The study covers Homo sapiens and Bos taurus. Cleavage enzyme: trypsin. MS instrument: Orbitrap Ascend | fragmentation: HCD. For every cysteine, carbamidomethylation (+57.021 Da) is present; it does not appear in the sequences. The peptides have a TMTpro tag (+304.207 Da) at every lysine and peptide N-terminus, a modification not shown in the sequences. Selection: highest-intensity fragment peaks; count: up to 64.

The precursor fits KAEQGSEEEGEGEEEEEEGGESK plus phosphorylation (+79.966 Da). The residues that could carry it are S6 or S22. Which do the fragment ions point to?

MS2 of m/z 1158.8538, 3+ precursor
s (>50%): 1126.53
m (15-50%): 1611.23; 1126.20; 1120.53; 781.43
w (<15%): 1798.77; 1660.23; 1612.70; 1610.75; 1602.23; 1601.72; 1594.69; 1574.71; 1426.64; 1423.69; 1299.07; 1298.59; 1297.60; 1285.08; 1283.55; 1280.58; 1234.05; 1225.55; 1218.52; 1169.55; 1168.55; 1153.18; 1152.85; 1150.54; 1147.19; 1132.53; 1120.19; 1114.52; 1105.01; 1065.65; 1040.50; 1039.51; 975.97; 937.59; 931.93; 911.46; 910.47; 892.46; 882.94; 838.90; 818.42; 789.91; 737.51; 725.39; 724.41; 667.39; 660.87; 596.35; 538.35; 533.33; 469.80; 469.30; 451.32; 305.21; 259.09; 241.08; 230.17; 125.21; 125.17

The modification is assigned to S6: KAEQGS(+79.97)EEEGEGEEEEEEGGESK. Ion evidence (y2 at 538.35, y5 at 781.43 and y6 at 910.47) fits S6, not S22.

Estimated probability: 99%
Annotation: y1 (451.32); y2 (538.35); y3 (667.39); y4 (724.41); y5 (781.43); y6 (910.47); y7 (1039.51); y8 (1168.55); y9 (1297.60); y10 (1426.64); y12 (1612.70); y14 (1798.77); b1 (737.51); b3 (937.59); b3^2+ (469.30); b4 (1065.65); b4^2+ (533.33); b9^2+ (838.90); b11^2+ (931.93); b16^2+ (1218.52); y6-18 (892.46); y8-18 (1150.54); y12-18 (1594.69); b6-98^2+ (596.35); b7-98^2+ (660.87); b8-98^2+ (725.39); b9-98^2+ (789.91); b10-98^2+ (818.42); b11-98^2+ (882.94); b13-98^2+ (975.97); b14-98^2+ (1040.50); b15-98^2+ (1105.01); b17-98^2+ (1234.05); parent-98^3+ (1126.20); parent-18^3+ (1152.85); parent-17^3+ (1153.18); internal EE-18 (241.08); internal EE (259.09); intact tag (305.21); b3^2+ isotope (469.80); parent-98^3+ isotope (1126.53); y8 isotope (1169.55); y9 isotope (1298.59)